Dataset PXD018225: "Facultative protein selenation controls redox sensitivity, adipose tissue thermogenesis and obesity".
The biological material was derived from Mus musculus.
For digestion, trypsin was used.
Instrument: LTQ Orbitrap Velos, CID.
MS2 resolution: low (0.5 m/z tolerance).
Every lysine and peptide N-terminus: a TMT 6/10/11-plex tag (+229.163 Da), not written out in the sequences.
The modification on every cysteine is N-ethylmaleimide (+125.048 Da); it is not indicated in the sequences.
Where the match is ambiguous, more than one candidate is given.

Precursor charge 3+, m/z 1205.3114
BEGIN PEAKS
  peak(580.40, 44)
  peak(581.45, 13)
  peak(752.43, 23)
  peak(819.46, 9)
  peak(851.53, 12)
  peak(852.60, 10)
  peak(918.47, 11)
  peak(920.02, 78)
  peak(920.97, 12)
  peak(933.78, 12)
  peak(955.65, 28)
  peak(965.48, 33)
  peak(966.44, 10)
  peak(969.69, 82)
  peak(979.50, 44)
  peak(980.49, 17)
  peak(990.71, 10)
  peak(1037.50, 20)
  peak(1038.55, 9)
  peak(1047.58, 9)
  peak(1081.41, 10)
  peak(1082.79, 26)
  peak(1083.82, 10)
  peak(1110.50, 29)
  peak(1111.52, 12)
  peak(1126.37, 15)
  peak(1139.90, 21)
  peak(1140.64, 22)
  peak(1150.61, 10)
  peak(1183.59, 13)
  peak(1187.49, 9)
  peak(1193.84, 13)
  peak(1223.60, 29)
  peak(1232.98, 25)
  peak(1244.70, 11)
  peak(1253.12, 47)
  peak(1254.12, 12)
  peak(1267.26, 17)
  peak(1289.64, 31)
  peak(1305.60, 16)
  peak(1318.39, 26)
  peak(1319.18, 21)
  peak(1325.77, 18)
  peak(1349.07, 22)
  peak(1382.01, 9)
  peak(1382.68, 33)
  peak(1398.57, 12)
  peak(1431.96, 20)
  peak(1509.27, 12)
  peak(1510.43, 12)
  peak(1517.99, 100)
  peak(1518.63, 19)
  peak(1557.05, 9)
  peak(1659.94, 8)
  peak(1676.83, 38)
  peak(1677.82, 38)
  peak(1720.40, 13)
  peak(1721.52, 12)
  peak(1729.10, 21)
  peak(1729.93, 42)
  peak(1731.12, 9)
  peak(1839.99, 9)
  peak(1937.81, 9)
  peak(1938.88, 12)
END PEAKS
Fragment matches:
580.40 → y3 +GFK
752.43 → y5 +GD
851.53 → y6 +V
980.49 → y7 +E
1037.50 → y8 +G
1150.61 → y9 +L
1676.83 → y14
1193.84 → y19²⁺
1267.26 → y20²⁺ +F
1349.07 → y21²⁺ +Y
1398.57 → y22²⁺ +V
1557.05 → y25²⁺ +TSE
819.46 → b6
918.47 → b7 +V
1081.41 → b8 +Y
1325.77 → b10 +FD[Dehydrated]
1382.68 → b11 +G
920.02 → b13²⁺ +VK
969.69 → b14²⁺ +V
1126.37 → b17²⁺ +PSE
1183.59 → b18²⁺ +N
1232.98 → b19²⁺ +V
1289.64 → b20²⁺ +L
1431.96 → b23²⁺ +GEV
1517.99 → b25²⁺ +GD
1223.60 → b19-H2O²⁺
581.45 → y3+i
1038.55 → y8+i
1677.82 → y14+i
Proposed peptide: ASNTSEVYFD[Dehydrated]GVKVPSENVLGEVGDGFK
Certainty: probable, 90%
Elemental formula: C154[13C]12H256N35[15N]3O51
Cleavages seen: 17 of 27
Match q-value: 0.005
Protein match: Very long-chain specific acyl-CoA dehydrogenase, mitochondrial (Acadvl, P50544)
Position in protein: 305-332
Observed mass: 3612.912 Da